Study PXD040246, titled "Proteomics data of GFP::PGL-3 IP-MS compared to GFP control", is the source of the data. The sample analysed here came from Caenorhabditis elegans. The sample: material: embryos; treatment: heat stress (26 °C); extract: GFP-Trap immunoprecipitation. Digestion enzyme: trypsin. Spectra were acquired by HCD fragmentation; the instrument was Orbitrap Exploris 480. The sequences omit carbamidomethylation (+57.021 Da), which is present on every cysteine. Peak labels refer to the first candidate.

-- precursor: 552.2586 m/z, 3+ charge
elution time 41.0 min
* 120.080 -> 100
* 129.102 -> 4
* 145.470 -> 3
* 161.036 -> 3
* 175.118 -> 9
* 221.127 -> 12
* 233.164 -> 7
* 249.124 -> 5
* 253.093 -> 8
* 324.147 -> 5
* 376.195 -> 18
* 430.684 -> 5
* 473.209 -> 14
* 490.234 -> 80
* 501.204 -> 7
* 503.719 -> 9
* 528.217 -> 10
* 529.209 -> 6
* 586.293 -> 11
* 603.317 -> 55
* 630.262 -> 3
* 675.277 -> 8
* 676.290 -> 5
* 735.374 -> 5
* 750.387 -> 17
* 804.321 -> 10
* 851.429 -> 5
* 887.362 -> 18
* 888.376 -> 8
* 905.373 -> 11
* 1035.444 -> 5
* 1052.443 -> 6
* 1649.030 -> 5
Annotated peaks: 175.118 [y1], 376.195 [y3], 490.234 [y4], 603.317 [y5], 750.387 [y6], 851.429 [y7], 528.217 [b4], 675.277 [b5], 804.321 [b6], 905.373 [b7], 1052.443 [b8], 473.209 [y4-17], 586.293 [y5-17], 887.362 [b7-18], 221.127 [int. TF-28], 249.124 [int. TF], 253.093 [int. HD], 120.080 [imm(F)]
Leading candidate: FQHDFETFLNSNR (very strong)
PTMs: none | Formula: C74H103N21O23 | Precursor mass error: +0.2 ppm | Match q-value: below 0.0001 | Protein: Cullin-3 (cul-3, Q17391) | Protein positions: 376-388 | Organism: Caenorhabditis elegans